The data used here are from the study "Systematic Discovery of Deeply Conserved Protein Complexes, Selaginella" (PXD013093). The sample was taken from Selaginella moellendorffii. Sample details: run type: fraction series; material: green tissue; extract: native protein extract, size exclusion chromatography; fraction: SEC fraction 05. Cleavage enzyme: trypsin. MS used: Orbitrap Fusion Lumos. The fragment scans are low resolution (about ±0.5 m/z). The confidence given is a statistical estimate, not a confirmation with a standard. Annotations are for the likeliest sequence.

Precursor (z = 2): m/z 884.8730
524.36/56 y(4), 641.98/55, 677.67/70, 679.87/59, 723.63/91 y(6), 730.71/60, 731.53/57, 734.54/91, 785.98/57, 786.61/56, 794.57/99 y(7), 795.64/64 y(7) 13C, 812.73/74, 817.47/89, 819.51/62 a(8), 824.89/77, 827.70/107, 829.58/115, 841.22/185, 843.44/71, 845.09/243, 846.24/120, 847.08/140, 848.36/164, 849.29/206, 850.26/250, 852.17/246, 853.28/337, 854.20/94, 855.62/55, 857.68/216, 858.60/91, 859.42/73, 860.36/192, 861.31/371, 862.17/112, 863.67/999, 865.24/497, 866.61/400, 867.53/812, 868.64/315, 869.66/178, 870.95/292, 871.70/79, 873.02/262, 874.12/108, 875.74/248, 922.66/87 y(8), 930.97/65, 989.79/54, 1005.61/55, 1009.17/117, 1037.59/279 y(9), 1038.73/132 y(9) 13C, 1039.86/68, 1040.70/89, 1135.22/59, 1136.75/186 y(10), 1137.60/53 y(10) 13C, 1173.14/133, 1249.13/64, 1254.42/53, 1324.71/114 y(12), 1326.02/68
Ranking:
1. EGEEGMVDQAQATM[Oxidation]EK - fairly high, 90%
Mods: oxidation on M14
Calculated monoisotopic mass: 1767.7291 Da
Share of listed intensity explained: 12%
Cleavages seen: 7 of 15
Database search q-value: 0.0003
Stretches of unproven order: E1-E4, G5-M6, Q11-A12, T13-K16